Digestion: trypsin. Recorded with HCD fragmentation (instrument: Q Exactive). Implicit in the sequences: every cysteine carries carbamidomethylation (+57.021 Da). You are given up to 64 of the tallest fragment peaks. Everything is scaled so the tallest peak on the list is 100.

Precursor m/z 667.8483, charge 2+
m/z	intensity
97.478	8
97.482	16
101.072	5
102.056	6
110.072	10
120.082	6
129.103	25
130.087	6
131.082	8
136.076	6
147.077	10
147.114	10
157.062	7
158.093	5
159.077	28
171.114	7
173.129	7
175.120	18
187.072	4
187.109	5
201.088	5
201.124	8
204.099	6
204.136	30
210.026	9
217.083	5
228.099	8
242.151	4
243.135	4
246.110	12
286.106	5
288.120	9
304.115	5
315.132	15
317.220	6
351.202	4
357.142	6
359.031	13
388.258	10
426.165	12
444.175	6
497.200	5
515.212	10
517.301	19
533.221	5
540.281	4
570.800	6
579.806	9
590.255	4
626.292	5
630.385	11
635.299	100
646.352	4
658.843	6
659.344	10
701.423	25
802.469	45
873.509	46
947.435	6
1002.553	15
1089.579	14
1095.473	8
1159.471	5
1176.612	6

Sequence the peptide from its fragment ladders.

The precursor ion (m/z 667.8483, charge 2+) has a neutral mass of 1333.682 Da.

For the y series, read from the C-terminus and start from water plus a proton (19.018):
y1 147.114: +128.096 = K
y2 204.136: +57.022 = G
y3 317.220: +113.084 = L/I
y4 388.258: +71.038 = A
y5 517.301: +129.043 = E
y6 630.385: +113.084 = L/I
y7 701.423: +71.038 = A
y8 802.469: +101.046 = T
y9 873.509: +71.040 = A
y10 1002.553: +129.044 = E
y11 1089.579: +87.026 = S
y12 1176.612: +87.033 = S
Difference between MH+ and the last y ion: 158.08 = possibly A + S, or G + T

b series read N-terminus first; origin at a proton (1.007):
b2 159.077: +158.070 = possibly A + S, or G + T
b3 246.110: +87.033 = S
b 533.221: +287.111 = possibly T + W
b 947.435: +414.214 = a stretch of undetermined residues

Partial sequence: <158.070>SSEATALEALGK. L stands for leucine or isoleucine, which have the same mass.

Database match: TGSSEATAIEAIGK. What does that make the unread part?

TG accounts for the 158.070 gap (calc. 158.069).
Calculated mass 1333.673 Da; observed 1333.682 Da.

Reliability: 99%
Peak annotations: y1 (147.114) | y2 (204.136) | y3 (317.220) | y4 (388.258) | y5 (517.301) | y6 (630.385) | y7 (701.423) | y8 (802.469) | y9 (873.509) | y10 (1002.553) | y11 (1089.579) | y12 (1176.612) | b2 (159.077) | b3 (246.110) | b6 (533.221) | b10 (947.435) | y1-H2O (129.103) | y1-NH3 (130.087) | y2-NH3 (187.109) | y12-H2O^2 (579.806) | b3-H2O (228.099) | b4-H2O (315.132) | b5-H2O (444.175) | b6-H2O (515.212) | a2 (131.082) | p-H2O^2 (658.843) | internal IG (171.114) | internal EA (201.088) | internal SE (217.083) | internal AIG (242.151) | internal IE (243.135) | internal SSE-H2O (286.106) | internal SEA (288.120) | internal SSE (304.115) | imm(E) (102.056) | p-H2O^2 iso1 (659.344)